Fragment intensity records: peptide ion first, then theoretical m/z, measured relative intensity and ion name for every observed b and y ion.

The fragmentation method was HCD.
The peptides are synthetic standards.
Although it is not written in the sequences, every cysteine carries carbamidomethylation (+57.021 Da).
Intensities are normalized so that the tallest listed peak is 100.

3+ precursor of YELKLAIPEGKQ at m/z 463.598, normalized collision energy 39
147.076 51 y1
275.171 28 y2
279.648 70 y5 2+
293.113 100 b2
332.193 67 y3
336.190 1 y6 2+
406.197 23 b3
461.235 35 y4
534.292 7 b4
558.288 98 y5
647.376 23 b5
671.372 3 y6
718.413 36 b6
831.497 2 b7
855.493 2 y8

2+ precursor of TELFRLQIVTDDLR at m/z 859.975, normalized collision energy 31
175.119 9 y1
231.098 3 b2
288.203 100 y2
344.182 3 b3
403.230 14 y3
619.305 1 y5
647.351 3 b5
718.373 4 y6
744.930 17 y12 2+
831.457 3 y7
888.494 1 b7
959.516 3 y8
1001.578 1 b8
1072.600 5 y9
1100.646 4 b9
1316.721 12 b11
1431.748 54 b12

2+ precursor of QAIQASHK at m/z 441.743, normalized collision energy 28
147.113 34 y1
200.103 21 b2
284.172 12 y2
285.653 9 y5 2+
313.187 18 b3
342.195 17 y6 2+
368.690 8 b7 2+
371.204 15 y3
377.714 3 y7 2+
442.241 100 y4
570.299 42 y5
683.383 40 y6
736.374 3 b7
754.421 12 y7

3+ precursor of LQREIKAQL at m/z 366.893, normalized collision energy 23
132.102 23 y1
242.150 8 b2
264.150 3 b4 2+
384.740 3 b6 2+
398.251 3 b3
420.259 13 b7 2+
429.264 23 y7 2+
459.293 7 y4
484.288 28 b8 2+
493.293 100 y8 2+
527.294 11 b4
572.377 2 y5
640.378 15 b5
768.473 5 b6
839.510 2 b7